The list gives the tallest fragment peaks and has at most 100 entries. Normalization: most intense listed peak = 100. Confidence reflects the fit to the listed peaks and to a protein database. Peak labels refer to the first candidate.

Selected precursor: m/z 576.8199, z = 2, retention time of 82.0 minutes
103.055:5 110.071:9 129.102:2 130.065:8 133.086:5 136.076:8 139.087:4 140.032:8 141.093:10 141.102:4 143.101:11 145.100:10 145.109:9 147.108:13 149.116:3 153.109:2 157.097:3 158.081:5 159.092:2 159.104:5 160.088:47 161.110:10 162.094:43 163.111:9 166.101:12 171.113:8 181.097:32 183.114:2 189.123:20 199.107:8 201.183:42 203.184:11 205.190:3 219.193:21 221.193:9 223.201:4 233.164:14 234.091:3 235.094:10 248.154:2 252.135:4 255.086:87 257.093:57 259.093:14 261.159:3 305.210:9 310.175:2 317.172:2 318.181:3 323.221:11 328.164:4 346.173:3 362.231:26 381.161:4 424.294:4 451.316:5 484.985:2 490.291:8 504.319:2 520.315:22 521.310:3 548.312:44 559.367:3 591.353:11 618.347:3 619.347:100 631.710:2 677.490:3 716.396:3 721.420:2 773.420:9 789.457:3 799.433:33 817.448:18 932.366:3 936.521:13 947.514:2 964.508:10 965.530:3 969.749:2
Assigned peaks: 189.123 y2 +LG, 362.231 b1 +(+304.21)-G, 548.312 b2 +W, 619.347 b3 +A, 716.396 b4 +P, 817.448 b5 +T, 964.508 b6 +F, 171.113 y2-H2O, 318.181 y3-H2O, 799.433 b5-H2O, 520.315 a2, 591.353 a3, 789.457 a5, 936.521 a6, 328.164 internal PTF-H2O, 346.173 internal PTF, 159.092 immonium W, 305.210 tag ion
Peptide call: (+304.21)-GWAPTFLG
Confidence in the match: 95%
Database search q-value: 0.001 | From protein: Solute carrier family 25 member 3 (SLC25A3, Q00325) | Organism: Homo sapiens | Precursor neutral mass: 1151.625 Da | Order not fixed by the main ion series: L7-G8

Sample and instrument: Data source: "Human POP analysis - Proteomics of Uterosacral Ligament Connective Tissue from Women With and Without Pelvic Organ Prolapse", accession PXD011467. The sample under study is from Homo sapiens. Sample conditions: material: uterosacral ligament connective tissue. Enzymatic digestion was performed using trypsin. Data were collected on Q Exactive.